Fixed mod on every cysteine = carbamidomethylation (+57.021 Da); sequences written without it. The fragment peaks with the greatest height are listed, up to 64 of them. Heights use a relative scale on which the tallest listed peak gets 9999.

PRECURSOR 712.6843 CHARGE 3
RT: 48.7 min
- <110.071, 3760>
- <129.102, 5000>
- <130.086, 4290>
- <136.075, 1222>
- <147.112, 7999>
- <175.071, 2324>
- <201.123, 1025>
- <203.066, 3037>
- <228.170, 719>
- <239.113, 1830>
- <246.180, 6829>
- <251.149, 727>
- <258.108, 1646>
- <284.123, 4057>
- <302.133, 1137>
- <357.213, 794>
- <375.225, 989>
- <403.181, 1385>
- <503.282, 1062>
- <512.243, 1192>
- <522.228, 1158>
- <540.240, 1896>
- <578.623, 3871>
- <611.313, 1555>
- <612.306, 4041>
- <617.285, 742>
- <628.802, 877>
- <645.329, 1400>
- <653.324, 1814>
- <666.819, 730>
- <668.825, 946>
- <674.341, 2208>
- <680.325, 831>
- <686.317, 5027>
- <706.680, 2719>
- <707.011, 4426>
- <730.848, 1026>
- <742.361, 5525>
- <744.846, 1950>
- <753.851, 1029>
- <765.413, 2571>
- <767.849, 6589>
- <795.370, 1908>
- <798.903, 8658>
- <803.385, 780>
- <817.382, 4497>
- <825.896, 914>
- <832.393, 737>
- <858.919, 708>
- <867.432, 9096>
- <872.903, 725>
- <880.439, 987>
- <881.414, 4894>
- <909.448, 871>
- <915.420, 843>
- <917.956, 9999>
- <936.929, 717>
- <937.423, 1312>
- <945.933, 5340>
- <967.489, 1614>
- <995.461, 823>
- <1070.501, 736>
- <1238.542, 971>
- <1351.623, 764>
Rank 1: DSVTHLFDRNADYVQEVK
Est. probability: 99%
Chemical formula: C93H142N26O32 | Explained intensity: 90% | Bond coverage: 15 of 17 | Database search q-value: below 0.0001 | Observed mass: 2135.031 Da | Order not shown by the fragments: R9-A11
Ion assignments:
* 917.956 = y15++
* 867.432 = y14++
* 798.903 = y13++
* 147.112 = y1
* 246.180 = y2
* 767.849 = b13++
* 742.361 = y12++
* 945.933 = b16++
* 686.317 = b12++
* 129.102 = y1-H2O
* 881.414 = b15++
* 817.382 = b14++
* 707.011 = parent-NH3+++
* 130.086 = y1-NH3
* 284.123 = b3-H2O
* 612.306 = y15+++
* 110.071 = imm. H
* 203.066 = b2
* 706.680 = parent-H2O+++
* 765.413 = y6
* 175.071 = a2
* 674.341 = y17+++
* 540.240 = b5
* 239.113 = TH internal
* 653.324 = b6
* 258.108 = QE internal
* 967.489 = y16++
* 611.313 = y10++
* 645.329 = y16+++
* 403.181 = b4
* 937.423 = b16-NH3++
* 136.075 = imm. Y
* 512.243 = a5
* 522.228 = b5-H2O
* 302.133 = b3
* 503.282 = y4
* 201.123 = VT internal
* 375.225 = y3
* 880.439 = y7
* 668.825 = y11++
* 628.802 = b11++
* 909.448 = y15-NH3++
* 915.420 = b8
* 995.461 = b17++
* 357.213 = y3-H2O
* 251.149 = HL internal
* 872.903 = b15-NH3++
* 228.170 = y2-H2O
* 936.929 = b16-H2O++
* 858.919 = y14-NH3++

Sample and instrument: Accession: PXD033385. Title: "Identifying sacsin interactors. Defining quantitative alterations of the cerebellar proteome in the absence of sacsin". Organisms in this study: Homo sapiens and Mus musculus. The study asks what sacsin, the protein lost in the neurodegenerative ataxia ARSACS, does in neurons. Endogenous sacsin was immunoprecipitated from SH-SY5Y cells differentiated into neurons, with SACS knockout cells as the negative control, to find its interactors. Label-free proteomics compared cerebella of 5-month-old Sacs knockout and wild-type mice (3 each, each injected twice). Digestion of the proteins employed trypsin. Precursor fragmentation: HCD.